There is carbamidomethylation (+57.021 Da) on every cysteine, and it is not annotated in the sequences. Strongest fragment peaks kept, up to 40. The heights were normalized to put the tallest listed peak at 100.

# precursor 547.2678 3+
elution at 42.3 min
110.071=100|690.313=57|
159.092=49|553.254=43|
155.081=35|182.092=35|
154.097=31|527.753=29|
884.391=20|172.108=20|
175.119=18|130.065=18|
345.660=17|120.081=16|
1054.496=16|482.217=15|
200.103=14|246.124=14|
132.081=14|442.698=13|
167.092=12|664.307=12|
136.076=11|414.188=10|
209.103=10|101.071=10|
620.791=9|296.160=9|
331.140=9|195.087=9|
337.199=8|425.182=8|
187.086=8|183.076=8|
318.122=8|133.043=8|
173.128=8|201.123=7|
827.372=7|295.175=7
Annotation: 175.119 (y1 +R); 482.217 (y3 +FC); 553.254 (y4 +A); 690.313 (y5 +H); 345.660 (y5++); 827.372 (y6 +H); 414.188 (y6++); 884.391 (y7 +G); 442.698 (y7++); 1054.496 (y9 +GL); 527.753 (y9++); 620.791 (y10++ +W); 664.307 (y11++ +S); 200.103 (b2 +QA); 318.122 (y2-NH3); 182.092 (b2-H2O); 183.076 (b2-NH3); 295.175 (b3-H2O); 296.160 (b3-NH3); 101.071 (a1); 172.108 (a2); 167.092 (internal GH-CO); 173.128 (internal LS-CO); 195.087 (internal GH); 201.123 (internal LS); 209.103 (internal HA); 331.140 (internal SWG); 110.071 (immonium H); 120.081 (immonium F); 133.043 (immonium C(cam)); 159.092 (immonium W)
Assignment: QALSWGLGHHAFCR, confident
PTMs: only the fixed ones
Chemical formula: C73H106N24O18S
Error: -1.3 ppm
Explained intensity: 80%
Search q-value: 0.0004
Protein's organism: Mus musculus
Measured neutral mass: 1638.782 Da
Residues whose order the peaks leave open: Q1-A2, G6-L7, F12-C13

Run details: Sample from Mus musculus. Sample conditions: strain: CD1; material: plasma; extract: heparin-bound fraction; health: normal pancreas. Cleavage enzyme: trypsin. The instrument was Q Exactive.